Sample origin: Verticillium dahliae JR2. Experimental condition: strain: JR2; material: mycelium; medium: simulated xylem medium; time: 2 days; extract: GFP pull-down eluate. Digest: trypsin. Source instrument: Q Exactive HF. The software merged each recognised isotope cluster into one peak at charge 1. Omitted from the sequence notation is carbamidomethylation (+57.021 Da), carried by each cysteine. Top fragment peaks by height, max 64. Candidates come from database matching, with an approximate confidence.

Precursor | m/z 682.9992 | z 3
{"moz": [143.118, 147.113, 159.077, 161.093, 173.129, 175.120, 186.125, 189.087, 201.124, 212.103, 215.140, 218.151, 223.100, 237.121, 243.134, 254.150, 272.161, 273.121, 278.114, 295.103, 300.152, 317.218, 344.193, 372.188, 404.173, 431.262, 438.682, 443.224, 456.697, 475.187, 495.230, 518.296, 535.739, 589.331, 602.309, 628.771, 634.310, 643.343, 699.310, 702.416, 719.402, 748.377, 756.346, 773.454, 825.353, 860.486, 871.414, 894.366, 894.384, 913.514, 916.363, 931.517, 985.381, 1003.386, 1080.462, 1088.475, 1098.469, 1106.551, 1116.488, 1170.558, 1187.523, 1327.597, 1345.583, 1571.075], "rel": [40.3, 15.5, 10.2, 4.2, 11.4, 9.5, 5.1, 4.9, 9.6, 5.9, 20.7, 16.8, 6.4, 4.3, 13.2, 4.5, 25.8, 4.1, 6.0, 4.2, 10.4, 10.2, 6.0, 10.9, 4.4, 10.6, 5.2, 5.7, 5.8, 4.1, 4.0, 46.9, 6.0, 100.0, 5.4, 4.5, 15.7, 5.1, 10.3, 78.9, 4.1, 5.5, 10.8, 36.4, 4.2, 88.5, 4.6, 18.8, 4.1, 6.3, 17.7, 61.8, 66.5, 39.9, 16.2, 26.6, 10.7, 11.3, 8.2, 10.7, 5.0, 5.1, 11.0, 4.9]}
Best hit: STNTHGTGCSLASAIASNVAK (99%)
PTMs: only the fixed ones
Formula: C82H139N27O32S
Error: -2.1 ppm
Intensity explained: 72%
Bond coverage: 15 of 20
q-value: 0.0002
Measured neutral mass: 2045.976 Da
Fragment ions: y1 (147.113); internal-GT (159.077); a2 (161.093); b2 (189.087); y2-NH3 (201.124); y2 (218.151); internal-SLA-H2O (254.150); internal-SLA (272.161); internal-ASN (273.121); y3 (317.218); internal-ASNV (372.188); b4 (404.173); y4 (431.262); y5 (518.296); y6 (589.331); b13-H2O++ (628.771); b7 (699.310); y7 (702.416); b16-H2O++ (756.346); y8 (773.454); y9 (860.486); y10-H2O (913.514); b9 (916.363); y10 (931.517); b10-H2O (985.381); b10 (1003.386); a11 (1088.475); b11-H2O (1098.469); b11 (1116.488); b12 (1187.523); b14 (1345.583)